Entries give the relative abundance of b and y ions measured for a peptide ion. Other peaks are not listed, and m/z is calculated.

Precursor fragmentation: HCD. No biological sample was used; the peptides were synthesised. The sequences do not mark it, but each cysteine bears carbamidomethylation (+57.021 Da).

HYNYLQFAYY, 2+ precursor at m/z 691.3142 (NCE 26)
182.081	20	y1
301.130	2	b2
345.145	60	y2
346.164	9	b5++
410.193	24	b6++
415.172	2	b3
416.182	3	y3
483.727	51	b7++
519.246	22	b8++
563.250	3	y4
578.236	8	b4
691.309	20	y5
819.378	61	b6
966.447	29	b7
967.456	9	y7
1037.484	100	b8
1200.547	18	b9

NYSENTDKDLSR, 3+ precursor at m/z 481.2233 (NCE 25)
262.151	2	y2
278.114	7	b2
309.682	1	y5++
375.235	3	y3
417.719	3	y7++
474.741	10	y8++
490.262	4	y4
539.262	17	y9++
582.778	100	y10++
618.357	2	y5
664.310	15	y11++
733.384	1	y6

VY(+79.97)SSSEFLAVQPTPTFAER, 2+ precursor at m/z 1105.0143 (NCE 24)
175.119	2	y1
304.162	2	y2
343.105	6	b2
375.199	3	y3
430.137	3	b3
517.169	2	b4
522.267	2	y4
720.367	18	y6
733.244	7	b6
821.415	7	y7
880.312	13	b7
918.468	100	y8
993.396	21	b8
1046.526	95	y9
1064.434	35	b9
1145.595	35	y10
1163.502	37	b10
1216.632	40	y11
1291.561	19	b11
1329.716	14	y12
1476.785	10	y13

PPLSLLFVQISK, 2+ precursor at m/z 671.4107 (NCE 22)
147.113	15	y1
234.145	52	y2
308.197	19	b3
347.229	18	y3
395.229	12	b4
475.287	13	y4
508.313	15	b5
574.356	15	y5
621.397	24	b6
622.884	100	y11++
721.424	31	y6
768.465	14	b7
834.508	24	y7
867.534	21	b8
947.592	6	y8
995.592	31	b9
1034.625	19	y9
1108.677	31	b10
1147.708	16	y10
1195.708	16	b11
1244.761	23	y11

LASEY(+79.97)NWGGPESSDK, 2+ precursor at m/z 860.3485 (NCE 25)
147.113	4	y1
185.128	18	b2
262.140	7	y2
272.160	4	b3
349.172	7	y3
436.204	22	y4
644.233	14	b5
662.299	21	y6
719.321	43	y7
758.276	5	b6
768.288	79	y13++
776.342	100	y8
944.355	20	b7
962.421	33	y9
1001.376	6	b8
1076.464	38	y10
1319.494	24	y11
1535.569	5	y13

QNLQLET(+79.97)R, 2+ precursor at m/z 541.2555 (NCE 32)
175.119	51	y1
243.109	74	b2
356.133	13	y2
356.193	58	b3
484.251	25	b4
485.176	27	y3
598.260	100	y4
726.318	6	y5
839.402	50	y6
953.445	13	y7

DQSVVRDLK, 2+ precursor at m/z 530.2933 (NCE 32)
147.113	52	y1
244.093	47	b2
260.197	78	y2
331.125	12	b3
375.224	4	y3
408.751	9	y7++
472.780	19	y8++
531.325	12	y4
630.393	32	y5
685.363	17	b6
729.462	25	y6
800.390	94	b7
816.494	100	y7
913.474	21	b8